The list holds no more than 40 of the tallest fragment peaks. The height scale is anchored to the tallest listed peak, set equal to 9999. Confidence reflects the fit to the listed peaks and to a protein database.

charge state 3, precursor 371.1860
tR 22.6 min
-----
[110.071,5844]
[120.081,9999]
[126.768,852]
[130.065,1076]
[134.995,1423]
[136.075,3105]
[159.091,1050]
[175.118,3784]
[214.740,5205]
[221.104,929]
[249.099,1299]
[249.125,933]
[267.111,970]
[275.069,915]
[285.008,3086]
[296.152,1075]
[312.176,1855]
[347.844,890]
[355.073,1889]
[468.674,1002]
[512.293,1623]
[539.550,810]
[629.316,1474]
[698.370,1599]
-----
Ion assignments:
y1 +R	175.118
y2 +H	312.176
y4 +SI	512.293
y5 +W	698.370
a2	249.125
internal-EH-18	249.099
internal-EH	267.111
immonium H	110.071
immonium F	120.081
immonium W	159.091
Likeliest peptide: FEHWSIHR (0.98)
Mods: none; Elemental formula: C52H70N16O12; Error: +0.2 ppm; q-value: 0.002; From protein: ATP synthase subunit beta (atpD, P9WPU5); Organism: Mycobacterium tuberculosis; Precursor neutral mass: 1110.536 Da; Order not shown by the fragments: F1-H3, S5-I6

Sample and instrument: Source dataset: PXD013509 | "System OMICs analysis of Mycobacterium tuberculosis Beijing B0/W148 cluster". The sample material stems from Mycobacterium tuberculosis. Sample conditions: material: cells; medium: Middlebrook 7H9 with OADC; extract: whole-cell lysate, in-gel trypsin digest. Enzyme: trypsin. These spectra were measured on Q Exactive.